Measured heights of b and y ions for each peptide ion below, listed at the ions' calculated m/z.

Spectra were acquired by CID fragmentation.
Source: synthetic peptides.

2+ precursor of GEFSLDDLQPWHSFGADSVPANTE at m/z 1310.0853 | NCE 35
531.241, 100 "y(5)+"
630.309, 5 "y(6)+"
649.283, 3 "b(6)+"
832.368, 2 "y(8)+"
858.886, 5 "b(15)++"
877.394, 7 "b(8)+"
951.918, 3 "b(17)++"
960.427, 4 "y(10)+"
1005.452, 15 "b(9)+"
1043.461, 2 "y(19)++"
1044.969, 7 "b(19)++"
1093.495, 2 "b(20)++"
1102.505, 2 "b(10)+"
1107.495, 2 "y(11)+"
1129.013, 8 "b(21)++"
1143.519, 2 "y(21)++"
1186.035, 8 "b(22)++"
1194.527, 6 "y(12)+"
1217.053, 4 "y(22)++"
1236.559, 15 "b(23)++"
1288.584, 6 "b(11)+"
1331.586, 5 "y(13)+"
1425.643, 6 "b(12)+"
1512.675, 2 "b(13)+"
1517.666, 1 "y(14)+"
1614.718, 50 "y(15)+"
1659.744, 12 "b(14)+"
1716.765, 4 "b(15)+"
1742.777, 4 "y(16)+"
1787.802, 9 "b(16)+"
1855.861, 4 "y(17)+"
1902.829, 10 "b(17)+"
1970.888, 3 "y(18)+"
1989.861, 3 "b(18)+"

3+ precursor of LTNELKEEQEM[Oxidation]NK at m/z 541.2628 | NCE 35
215.139, 7 "b(2)+"
458.225, 3 "b(4)+"
479.248, 2 "b(8)++"
526.240, 5 "y(8)++"
571.309, 1 "b(5)+"
582.782, 13 "y(9)++"
647.303, 8 "y(10)++"
665.292, 2 "y(5)+"
704.325, 100 "y(11)++"
754.849, 25 "y(12)++"

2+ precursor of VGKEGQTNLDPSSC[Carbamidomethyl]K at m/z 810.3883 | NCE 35
307.143, 3 "y(2)+"
394.175, 4 "y(3)+"
414.235, 6 "b(4)+"
471.256, 1 "b(5)+"
481.208, 2 "y(4)+"
578.260, 100 "y(5)+"
599.315, 6 "b(6)+"
693.287, 8 "y(6)+"
700.362, 4 "b(7)+"
732.343, 7 "y(13)++"
737.336, 3 "b(14)++"
760.854, 6 "y(14)++"
920.414, 7 "y(8)+"
927.489, 6 "b(9)+"
1021.462, 9 "y(9)+"
1042.516, 90 "b(10)+"
1149.521, 2 "y(10)+"
1206.542, 11 "y(11)+"
1226.601, 1 "b(12)+"
1313.633, 2 "b(13)+"
1335.584, 6 "y(12)+"
1473.664, 3 "b(14)+"

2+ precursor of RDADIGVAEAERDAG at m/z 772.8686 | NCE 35
272.135, 10 "b(2)+"
343.172, 4 "b(3)+"
399.709, 4 "b(8)++"
409.686, 2 "y(8)++"
418.204, 10 "y(4)+"
458.199, 67 "b(4)+"
459.220, 12 "y(9)++"
464.230, 2 "b(9)++"
547.247, 1 "y(5)+"
571.283, 5 "b(5)+"
618.284, 22 "y(6)+"
628.305, 6 "b(6)+"
637.305, 1 "y(13)++"
642.321, 14 "b(12)++"
694.818, 3 "y(14)++"
699.834, 100 "b(13)++"
727.373, 12 "b(7)+"
735.353, 8 "b(14)++"
747.327, 4 "y(7)+"
798.410, 8 "b(8)+"
818.364, 6 "y(8)+"
917.432, 3 "y(9)+"
927.453, 23 "b(9)+"
974.454, 10 "y(10)+"
998.490, 6 "b(10)+"
1087.538, 100 "y(11)+"
1127.533, 15 "b(11)+"
1202.565, 3 "y(12)+"
1273.602, 16 "y(13)+"
1388.629, 4 "y(14)+"

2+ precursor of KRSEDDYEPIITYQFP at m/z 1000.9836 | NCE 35
512.223, 1 "b(8)++"
554.261, 1 "y(4)+"
616.305, 5 "b(5)+"
617.291, 2 "b(10)++"
655.309, 2 "y(5)+"
673.833, 3 "b(11)++"
724.357, 2 "b(12)++"
731.332, 10 "b(6)+"
768.393, 2 "y(6)+"
805.888, 3 "b(13)++"
869.918, 23 "b(14)++"
894.395, 5 "b(7)+"
936.936, 5 "y(15)++"
943.452, 100 "b(15)++"
978.529, 12 "y(8)+"
1023.438, 20 "b(8)+"
1107.572, 2 "y(9)+"
1233.575, 7 "b(10)+"
1270.635, 4 "y(10)+"
1346.659, 16 "b(11)+"
1447.706, 3 "b(12)+"
1610.770, 4 "b(13)+"
1738.828, 2 "b(14)+"

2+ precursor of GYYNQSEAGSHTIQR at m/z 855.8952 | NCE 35
303.178, 14 "y(2)+"
384.155, 14 "b(3)+"
399.714, 14 "y(7)++"
416.262, 14 "y(3)+"
435.233, 7 "y(8)++"
498.198, 14 "b(4)+"
499.754, 14 "y(9)++"
517.309, 21 "y(4)+"
597.744, 21 "b(11)++"
626.257, 14 "b(5)+"
654.368, 50 "y(5)+"
664.321, 36 "y(12)++"
713.289, 7 "b(6)+"
741.400, 50 "y(6)+"
745.853, 57 "y(13)++"
798.422, 100 "y(7)+"
827.384, 14 "y(14)++"
842.332, 14 "b(7)+"
869.459, 71 "y(8)+"
913.369, 14 "b(8)+"
998.501, 36 "y(9)+"
1085.533, 71 "y(10)+"
1194.481, 21 "b(11)+"
1213.592, 29 "y(11)+"
1295.529, 14 "b(12)+"
1327.635, 14 "y(12)+"
1408.613, 14 "b(13)+"
1536.671, 7 "b(14)+"

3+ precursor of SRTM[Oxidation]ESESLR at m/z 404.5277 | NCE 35
175.119, 9 "y(1)+"
244.140, 15 "b(2)+"
246.615, 9 "b(4)++"
252.642, 4 "y(4)++"
288.203, 7 "y(2)+"
296.158, 19 "y(5)++"
311.137, 37 "b(5)++"
345.188, 28 "b(3)+"
354.653, 100 "b(6)++"
360.680, 6 "y(6)++"
375.235, 67 "y(3)+"
419.174, 30 "b(7)++"
434.197, 4 "y(7)++"
462.690, 7 "b(8)++"
484.721, 11 "y(8)++"
492.223, 13 "b(4)+"
504.278, 78 "y(4)+"
519.232, 7 "b(9)++"
591.310, 20 "y(5)+"
621.266, 17 "b(5)+"
708.298, 4 "b(6)+"
720.352, 6 "y(6)+"

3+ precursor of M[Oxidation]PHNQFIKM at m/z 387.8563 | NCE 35
150.058, 26 "y(1)+"
245.095, 10 "b(2)+"
248.602, 13 "b(4)++"
269.657, 13 "y(4)++"
278.153, 45 "y(2)+"
312.632, 55 "b(5)++"
333.686, 19 "y(5)++"
382.154, 35 "b(3)+"
391.237, 45 "y(3)+"
442.708, 10 "b(7)++"
459.237, 16 "y(7)++"
496.197, 45 "b(4)+"
506.755, 23 "b(8)++"
507.763, 100 "y(8)++"
538.306, 81 "y(4)+"
624.256, 16 "b(5)+"
666.364, 3 "y(5)+"
771.324, 3 "b(6)+"
884.408, 10 "b(7)+"

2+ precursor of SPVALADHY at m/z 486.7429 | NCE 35
182.081, 5 "y(1)+"
185.092, 13 "b(2)+"
253.106, 2 "y(4)++"
284.160, 37 "b(3)+"
309.648, 3 "y(5)++"
319.140, 9 "y(2)+"
355.198, 45 "b(4)+"
394.701, 21 "y(7)++"
396.206, 17 "b(8)++"
434.167, 19 "y(3)+"
443.227, 39 "y(8)++"
468.282, 41 "b(5)+"
505.204, 61 "y(4)+"
539.319, 10 "b(6)+"
618.288, 86 "y(5)+"
654.346, 4 "b(7)+"
689.325, 100 "y(6)+"
788.394, 40 "y(7)+"
791.405, 11 "b(8)+"

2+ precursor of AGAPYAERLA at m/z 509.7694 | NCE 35
200.103, 2 "b(3)+"
359.240, 2 "y(3)+"
408.704, 2 "b(8)++"
410.222, 100 "y(7)++"
445.740, 14 "y(8)++"
460.219, 4 "b(5)+"
465.246, 9 "b(9)++"
474.251, 4 "y(9)++"
488.283, 8 "y(4)+"
531.256, 2 "b(6)+"
559.320, 6 "y(5)+"
660.299, 3 "b(7)+"
722.383, 3 "y(6)+"
816.400, 2 "b(8)+"
819.436, 10 "y(7)+"

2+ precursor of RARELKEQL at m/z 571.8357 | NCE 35
377.738, 89 "b(6)++"
384.247, 39 "b(3)+"
442.259, 100 "b(7)++"
493.785, 6 "y(8)++"
506.288, 78 "b(8)++"
517.298, 17 "y(4)+"
626.373, 11 "b(5)+"
630.382, 33 "y(5)+"
754.468, 11 "b(6)+"
759.425, 11 "y(6)+"
986.563, 11 "y(8)+"

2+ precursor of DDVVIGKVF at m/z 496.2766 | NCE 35
166.086, 25 "y(1)+"
231.061, 5 "b(2)+"
265.155, 11 "y(2)+"
330.130, 51 "b(3)+"
364.203, 2 "b(7)++"
381.250, 5 "y(7)++"
393.250, 6 "y(3)+"
413.737, 8 "b(8)++"
429.198, 75 "b(4)+"
450.271, 78 "y(4)+"
542.282, 59 "b(5)+"
563.355, 100 "y(5)+"
599.304, 6 "b(6)+"
662.424, 72 "y(6)+"
727.398, 19 "b(7)+"
761.492, 8 "y(7)+"
826.467, 89 "b(8)+"

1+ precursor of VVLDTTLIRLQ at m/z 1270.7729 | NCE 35
529.346, 1 "y(4)+"
629.350, 1 "b(6)+"
642.430, 2 "y(5)+"
742.435, 3 "b(7)+"
743.477, 3 "y(6)+"
844.525, 100 "y(7)+"
855.519, 2 "b(8)+"
959.552, 4 "y(8)+"
1011.620, 33 "b(9)+"
1072.636, 1 "y(9)+"
1124.704, 18 "b(10)+"